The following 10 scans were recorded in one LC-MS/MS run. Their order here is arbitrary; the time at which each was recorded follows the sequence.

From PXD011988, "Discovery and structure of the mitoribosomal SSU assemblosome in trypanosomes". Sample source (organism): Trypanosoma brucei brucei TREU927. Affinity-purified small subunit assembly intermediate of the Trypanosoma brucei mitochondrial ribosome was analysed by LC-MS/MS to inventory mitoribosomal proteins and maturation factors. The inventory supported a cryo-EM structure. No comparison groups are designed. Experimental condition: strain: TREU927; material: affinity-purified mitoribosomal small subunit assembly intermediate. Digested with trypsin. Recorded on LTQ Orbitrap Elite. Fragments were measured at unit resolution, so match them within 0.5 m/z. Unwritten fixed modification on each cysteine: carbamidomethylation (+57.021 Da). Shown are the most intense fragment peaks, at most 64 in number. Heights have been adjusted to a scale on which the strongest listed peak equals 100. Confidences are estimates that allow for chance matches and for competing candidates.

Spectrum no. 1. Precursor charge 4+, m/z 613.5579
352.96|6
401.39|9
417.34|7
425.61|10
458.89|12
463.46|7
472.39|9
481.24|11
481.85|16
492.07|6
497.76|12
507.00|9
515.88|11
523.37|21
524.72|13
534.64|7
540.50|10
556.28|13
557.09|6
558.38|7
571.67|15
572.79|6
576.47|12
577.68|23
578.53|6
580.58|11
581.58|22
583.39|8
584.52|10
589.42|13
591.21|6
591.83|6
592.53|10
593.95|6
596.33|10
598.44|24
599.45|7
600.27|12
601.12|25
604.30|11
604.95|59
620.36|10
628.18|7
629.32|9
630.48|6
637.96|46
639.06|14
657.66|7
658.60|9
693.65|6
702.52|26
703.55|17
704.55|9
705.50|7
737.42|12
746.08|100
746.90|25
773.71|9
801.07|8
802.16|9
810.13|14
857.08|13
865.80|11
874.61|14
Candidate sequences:
* LVHLLQEQSENDEDDKAQAIR (0.99)
Explained peaks: [(352.96, "b6^2+"), (417.34, "b7^2+"), (463.46, "b4"), (576.47, "b5"), (589.42, "b10^2+"), (637.96, "y11^2+"), (702.52, "y12^2+"), (746.08, "y13^2+"), (810.13, "y14^2+"), (874.61, "y15^2+ or b15-18^2+")]
RT: 22.2 min

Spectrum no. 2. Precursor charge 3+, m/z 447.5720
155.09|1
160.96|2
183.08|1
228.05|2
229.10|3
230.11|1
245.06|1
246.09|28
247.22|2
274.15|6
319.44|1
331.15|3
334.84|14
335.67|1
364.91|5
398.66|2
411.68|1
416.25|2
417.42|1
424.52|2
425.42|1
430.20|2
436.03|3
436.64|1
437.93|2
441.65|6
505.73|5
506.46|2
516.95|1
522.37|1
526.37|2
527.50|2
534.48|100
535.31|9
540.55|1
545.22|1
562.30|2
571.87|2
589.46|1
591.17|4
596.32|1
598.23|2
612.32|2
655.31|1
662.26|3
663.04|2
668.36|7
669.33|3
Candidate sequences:
* CIGITKPFYNK (0.99)
Explained peaks: [(246.09, "a2"), (274.15, "b2"), (331.15, "b3"), (334.84, "y5^2+"), (398.66, "y6^2+"), (505.73, "y8^2+"), (534.48, "y9^2+"), (591.17, "y10^2+"), (668.36, "y5"), (669.33, "y5 isotope")]
RT: 21.1 min

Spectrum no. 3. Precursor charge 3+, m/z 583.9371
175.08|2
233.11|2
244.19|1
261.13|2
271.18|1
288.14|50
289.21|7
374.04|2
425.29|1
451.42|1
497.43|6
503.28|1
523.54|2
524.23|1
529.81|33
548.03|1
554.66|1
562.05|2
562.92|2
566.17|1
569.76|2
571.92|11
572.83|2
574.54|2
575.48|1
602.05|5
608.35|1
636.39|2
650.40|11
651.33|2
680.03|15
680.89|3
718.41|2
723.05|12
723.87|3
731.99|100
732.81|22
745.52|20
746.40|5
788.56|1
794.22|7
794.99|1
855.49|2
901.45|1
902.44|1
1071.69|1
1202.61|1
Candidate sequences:
* YPMSEHRPGEYDIR (0.99)
Explained peaks: [(288.14, "y2"), (497.43, "y12^3+"), (529.81, "y13^3+"), (571.92, "y9^2+"), (636.39, "y10^2+"), (680.03, "y11^2+"), (723.05, "b12-18^2+"), (731.99, "b12^2+"), (745.52, "y12^2+"), (794.22, "y13^2+")]
RT: 15.0 min

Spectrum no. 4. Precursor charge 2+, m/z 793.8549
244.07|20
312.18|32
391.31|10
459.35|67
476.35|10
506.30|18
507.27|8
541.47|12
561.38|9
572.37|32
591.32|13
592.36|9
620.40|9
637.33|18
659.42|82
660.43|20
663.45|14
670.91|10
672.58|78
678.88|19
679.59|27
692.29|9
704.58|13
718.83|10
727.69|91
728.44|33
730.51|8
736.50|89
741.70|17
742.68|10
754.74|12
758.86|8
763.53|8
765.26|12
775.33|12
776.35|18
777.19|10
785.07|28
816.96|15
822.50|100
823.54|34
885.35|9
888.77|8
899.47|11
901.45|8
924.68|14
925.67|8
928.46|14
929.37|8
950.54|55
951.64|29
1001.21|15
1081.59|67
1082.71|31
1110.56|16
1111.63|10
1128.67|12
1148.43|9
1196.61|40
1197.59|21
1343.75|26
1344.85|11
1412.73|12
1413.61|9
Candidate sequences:
* DQFDMQYSLFHR (0.99)
Explained peaks: [(244.07, "b2"), (312.18, "y2"), (391.31, "b3"), (459.35, "y3"), (506.30, "b4"), (507.27, "b4 isotope"), (541.47, "y8^2+"), (572.37, "y4"), (620.40, "b5-17"), (637.33, "b5"), (659.42, "y5"), (660.43, "y5 isotope"), (672.58, "y10^2+"), (736.50, "y11^2+"), (765.26, "b6"), (785.07, "parent-18^2+"), (822.50, "y6"), (823.54, "y6 isotope"), (928.46, "b7"), (929.37, "b7 isotope"), (950.54, "y7"), (951.64, "y7 isotope"), (1081.59, "y8"), (1082.71, "y8 isotope"), (1110.56, "b9-18"), (1111.63, "b9-18 isotope"), (1128.67, "b9"), (1196.61, "y9"), (1197.59, "y9 isotope"), (1343.75, "y10"), (1344.85, "y10 isotope"), (1412.73, "b11"), (1413.61, "b11 isotope")]
RT: 47.0 min

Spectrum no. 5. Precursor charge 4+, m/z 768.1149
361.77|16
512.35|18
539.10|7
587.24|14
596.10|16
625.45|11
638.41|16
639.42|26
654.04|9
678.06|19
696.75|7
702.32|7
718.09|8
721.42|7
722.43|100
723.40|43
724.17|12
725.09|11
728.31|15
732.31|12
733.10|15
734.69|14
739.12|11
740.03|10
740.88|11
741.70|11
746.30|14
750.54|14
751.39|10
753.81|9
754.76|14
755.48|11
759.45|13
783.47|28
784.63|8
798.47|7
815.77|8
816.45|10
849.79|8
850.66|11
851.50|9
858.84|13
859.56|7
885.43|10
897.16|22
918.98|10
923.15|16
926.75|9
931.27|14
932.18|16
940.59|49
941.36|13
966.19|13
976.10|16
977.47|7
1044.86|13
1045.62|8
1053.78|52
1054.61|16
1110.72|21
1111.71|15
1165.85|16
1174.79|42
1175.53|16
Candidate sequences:
* GSGGGTTAEHKQQDQFYSPENQPISLHR (0.99)
Explained peaks: [(361.77, "y6^2+"), (512.35, "y4"), (596.10, "y10^2+"), (625.45, "y5"), (639.42, "y11^2+"), (678.06, "b14^2+"), (722.43, "y6"), (723.40, "y6 isotope"), (850.66, "y7"), (858.84, "y14^2+"), (885.43, "y22^3+"), (897.16, "b17^2+"), (918.98, "y23^3+"), (940.59, "b18^2+"), (976.10, "y26^3+"), (1053.78, "b20^2+"), (1110.72, "b21^2+"), (1174.79, "b22^2+")]
RT: 20.7 min

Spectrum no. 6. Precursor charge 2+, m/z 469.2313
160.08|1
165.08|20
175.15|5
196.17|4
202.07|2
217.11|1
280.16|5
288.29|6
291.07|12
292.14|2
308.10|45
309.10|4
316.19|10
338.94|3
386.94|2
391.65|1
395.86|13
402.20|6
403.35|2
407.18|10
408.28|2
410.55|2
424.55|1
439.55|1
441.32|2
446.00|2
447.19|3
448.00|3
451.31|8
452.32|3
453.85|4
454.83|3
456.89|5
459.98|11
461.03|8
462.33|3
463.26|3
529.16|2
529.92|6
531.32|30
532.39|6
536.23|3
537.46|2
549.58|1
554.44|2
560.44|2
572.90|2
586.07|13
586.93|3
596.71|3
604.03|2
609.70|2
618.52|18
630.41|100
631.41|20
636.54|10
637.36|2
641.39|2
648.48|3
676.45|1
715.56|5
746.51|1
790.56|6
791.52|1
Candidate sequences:
* FCVENLR (0.99)
Explained peaks: [(175.15, "y1"), (280.16, "a2"), (288.29, "y2"), (291.07, "b2-17"), (308.10, "b2"), (395.86, "y6^2+"), (402.20, "y3"), (403.35, "y3 isotope"), (407.18, "b3"), (408.28, "b3 isotope"), (531.32, "y4"), (532.39, "y4 isotope"), (536.23, "b4"), (630.41, "y5"), (631.41, "y5 isotope"), (790.56, "y6"), (791.52, "y6 isotope")]
RT: 23.6 min

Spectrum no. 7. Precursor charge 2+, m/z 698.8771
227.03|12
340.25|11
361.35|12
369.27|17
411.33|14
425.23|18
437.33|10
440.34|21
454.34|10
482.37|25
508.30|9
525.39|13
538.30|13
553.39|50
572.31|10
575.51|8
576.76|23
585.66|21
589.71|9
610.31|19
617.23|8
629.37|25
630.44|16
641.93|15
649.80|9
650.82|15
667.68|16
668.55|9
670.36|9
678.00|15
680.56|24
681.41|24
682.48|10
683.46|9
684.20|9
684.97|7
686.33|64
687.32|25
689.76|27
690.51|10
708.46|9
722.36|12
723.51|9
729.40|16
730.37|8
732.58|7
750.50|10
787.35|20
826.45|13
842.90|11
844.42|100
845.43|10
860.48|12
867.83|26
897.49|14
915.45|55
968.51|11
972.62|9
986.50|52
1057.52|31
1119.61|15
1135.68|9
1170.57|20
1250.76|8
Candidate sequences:
* LLLAAAGTGGFYDK (0.99)
Explained peaks: [(340.25, "b3"), (411.33, "b4"), (425.23, "y3"), (454.34, "a5"), (482.37, "b5"), (525.39, "a6"), (553.39, "b6"), (572.31, "y4"), (610.31, "b7"), (629.37, "y5"), (686.33, "y6"), (687.32, "y6 isotope"), (689.76, "parent-18^2+"), (750.50, "b9-18"), (787.35, "y7"), (844.42, "y8"), (845.43, "y8 isotope"), (915.45, "y9"), (968.51, "y10-18"), (972.62, "b11"), (986.50, "y10"), (1057.52, "y11"), (1135.68, "b12"), (1170.57, "y12"), (1250.76, "b13")]
RT: 43.1 min

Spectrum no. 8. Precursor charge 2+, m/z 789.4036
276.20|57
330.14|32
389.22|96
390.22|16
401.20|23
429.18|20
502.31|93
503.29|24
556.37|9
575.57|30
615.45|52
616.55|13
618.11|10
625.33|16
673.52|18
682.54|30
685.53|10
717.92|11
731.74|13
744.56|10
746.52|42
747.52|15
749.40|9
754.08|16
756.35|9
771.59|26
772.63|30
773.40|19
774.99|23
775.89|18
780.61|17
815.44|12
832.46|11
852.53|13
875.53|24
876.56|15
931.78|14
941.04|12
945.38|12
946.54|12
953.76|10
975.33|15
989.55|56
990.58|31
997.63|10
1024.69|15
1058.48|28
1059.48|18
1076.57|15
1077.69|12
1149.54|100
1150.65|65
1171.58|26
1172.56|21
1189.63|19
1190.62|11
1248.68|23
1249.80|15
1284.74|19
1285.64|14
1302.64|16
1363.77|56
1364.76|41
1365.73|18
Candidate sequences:
* TIDVCNEMLLITR (0.99)
Explained peaks: [(276.20, "y2"), (330.14, "b3"), (389.22, "y3"), (390.22, "y3 isotope"), (401.20, "a4"), (429.18, "b4"), (502.31, "y4"), (503.29, "y4 isotope"), (575.57, "y9^2+"), (615.45, "y5"), (616.55, "y5 isotope"), (682.54, "y11^2+"), (746.52, "y6"), (747.52, "y6 isotope"), (780.61, "parent-18^2+"), (832.46, "b7"), (875.53, "y7"), (876.56, "y7 isotope"), (945.38, "b8-18"), (989.55, "y8"), (990.58, "y8 isotope"), (1058.48, "b9-18"), (1076.57, "b9"), (1077.69, "b9 isotope"), (1149.54, "y9"), (1150.65, "y9 isotope"), (1171.58, "b10-18"), (1189.63, "b10"), (1190.62, "b10 isotope"), (1248.68, "y10"), (1249.80, "y10 isotope"), (1284.74, "b11-18"), (1302.64, "b11"), (1363.77, "y11"), (1364.76, "y11 isotope")]
RT: 57.4 min

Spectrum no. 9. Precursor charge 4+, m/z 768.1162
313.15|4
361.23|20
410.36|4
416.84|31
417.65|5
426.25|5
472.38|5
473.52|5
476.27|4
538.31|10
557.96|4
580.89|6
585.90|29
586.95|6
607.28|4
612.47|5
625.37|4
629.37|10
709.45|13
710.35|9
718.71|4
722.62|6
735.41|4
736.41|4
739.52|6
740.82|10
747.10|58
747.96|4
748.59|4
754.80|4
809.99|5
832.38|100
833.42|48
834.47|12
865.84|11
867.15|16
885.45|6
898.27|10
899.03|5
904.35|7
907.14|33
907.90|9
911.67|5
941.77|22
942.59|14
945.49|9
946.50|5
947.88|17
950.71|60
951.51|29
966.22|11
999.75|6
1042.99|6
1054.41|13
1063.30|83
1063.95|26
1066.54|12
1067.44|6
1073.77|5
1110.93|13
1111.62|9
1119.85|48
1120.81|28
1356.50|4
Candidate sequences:
* LTQQDVDNASGQAHSFISPQLPQMDWR (0.99)
Explained peaks: [(361.23, "y2"), (416.84, "y6^2+"), (476.27, "y3"), (585.90, "y9^2+"), (607.28, "y4"), (629.37, "y10^2+ or b12^2+"), (735.41, "y5"), (832.38, "y6"), (833.42, "y6 isotope"), (867.15, "y23^3+"), (907.14, "y15^2+ or b17^2+"), (945.49, "y7"), (946.50, "y7 isotope"), (950.71, "b18^2+"), (999.75, "y17^2+"), (1042.99, "y18^2+"), (1063.30, "b20^2+"), (1110.93, "b21-18^2+ or b21-17^2+"), (1119.85, "b21^2+")]
RT: 57.5 min

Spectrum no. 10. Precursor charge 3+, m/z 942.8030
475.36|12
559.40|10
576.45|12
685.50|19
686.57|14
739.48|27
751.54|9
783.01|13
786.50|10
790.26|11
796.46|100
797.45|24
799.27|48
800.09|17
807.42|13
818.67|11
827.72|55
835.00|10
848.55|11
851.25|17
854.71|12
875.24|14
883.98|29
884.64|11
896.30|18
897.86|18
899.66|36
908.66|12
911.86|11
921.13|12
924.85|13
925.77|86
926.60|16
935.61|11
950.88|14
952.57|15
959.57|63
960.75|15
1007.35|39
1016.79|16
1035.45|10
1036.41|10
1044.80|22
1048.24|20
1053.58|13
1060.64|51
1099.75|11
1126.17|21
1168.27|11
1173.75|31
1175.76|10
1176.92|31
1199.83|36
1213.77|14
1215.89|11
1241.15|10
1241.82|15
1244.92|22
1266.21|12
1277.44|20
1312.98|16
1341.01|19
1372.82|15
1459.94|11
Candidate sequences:
* ALQEDDNRGTIGALQALTYGYTEAQK (0.99)
Explained peaks: [(475.36, "y4"), (559.40, "y5-17"), (576.45, "y5"), (739.48, "y6"), (783.01, "b15-18^2+"), (786.50, "b7"), (796.46, "y7"), (797.45, "y7 isotope"), (807.42, "y15^2+"), (818.67, "b16-18^2+"), (827.72, "b16^2+"), (875.24, "b17-18^2+"), (883.98, "b17^2+"), (925.77, "b18-18^2+"), (959.57, "y8"), (960.75, "y8 isotope"), (1007.35, "b19-18^2+"), (1044.80, "b20^2+"), (1060.64, "y9"), (1126.17, "b21^2+"), (1173.75, "y10"), (1176.92, "b22^2+"), (1213.77, "b11"), (1241.15, "b23^2+"), (1341.01, "b25^2+"), (1372.82, "y12")]
RT: 56.8 min